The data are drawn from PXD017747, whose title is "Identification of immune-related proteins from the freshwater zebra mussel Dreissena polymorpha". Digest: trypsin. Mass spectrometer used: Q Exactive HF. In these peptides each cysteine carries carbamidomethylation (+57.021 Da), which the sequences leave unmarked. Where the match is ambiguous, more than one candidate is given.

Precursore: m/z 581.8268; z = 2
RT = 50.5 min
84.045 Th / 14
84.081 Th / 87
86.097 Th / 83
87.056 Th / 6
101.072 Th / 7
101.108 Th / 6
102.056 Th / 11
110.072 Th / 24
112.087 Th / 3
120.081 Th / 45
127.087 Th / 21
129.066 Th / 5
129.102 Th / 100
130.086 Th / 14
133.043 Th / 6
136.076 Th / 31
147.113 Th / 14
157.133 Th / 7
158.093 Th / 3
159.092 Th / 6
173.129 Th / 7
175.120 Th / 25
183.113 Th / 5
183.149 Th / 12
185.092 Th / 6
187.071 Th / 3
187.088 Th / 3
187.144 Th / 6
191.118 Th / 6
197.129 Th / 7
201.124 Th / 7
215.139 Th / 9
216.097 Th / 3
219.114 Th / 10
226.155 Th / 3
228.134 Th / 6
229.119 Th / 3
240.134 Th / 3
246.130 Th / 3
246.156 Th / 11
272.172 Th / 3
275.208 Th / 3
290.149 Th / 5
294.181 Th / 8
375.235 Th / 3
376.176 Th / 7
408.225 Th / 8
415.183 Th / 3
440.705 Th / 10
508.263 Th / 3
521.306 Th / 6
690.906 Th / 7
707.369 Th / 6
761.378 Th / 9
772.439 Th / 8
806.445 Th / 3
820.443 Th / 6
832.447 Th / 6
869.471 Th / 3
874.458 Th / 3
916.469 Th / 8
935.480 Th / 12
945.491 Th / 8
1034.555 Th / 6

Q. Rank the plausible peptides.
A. KVDLGEINFK, probability 99%

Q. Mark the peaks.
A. 84.045 [Imm-E-H2O]; 84.081 [Imm-K-NH3]; 86.097 [Imm-L/I]; 87.056 [Imm-N]; 101.108 [a1]; 102.056 [Imm-E]; 120.081 [Imm-F]; 129.102 [y1-H2O]; 130.086 [y1-NH3]; 147.113 [y1]; 294.181 [y2]; 408.225 [y3]; 415.183 [int DLGE]; 521.306 [y4]; 707.369 [y6]; 820.443 [y7]; 869.471 [b8]; 935.480 [y8]; 1034.555 [y9]

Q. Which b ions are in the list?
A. b8.

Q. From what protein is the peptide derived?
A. Mesencephalic astrocyte-derived neurotrophic factor homolog (DPMN_004464, A0A9D4MNK8), residues 124 to 133; number of other genes with the same peptide: 1.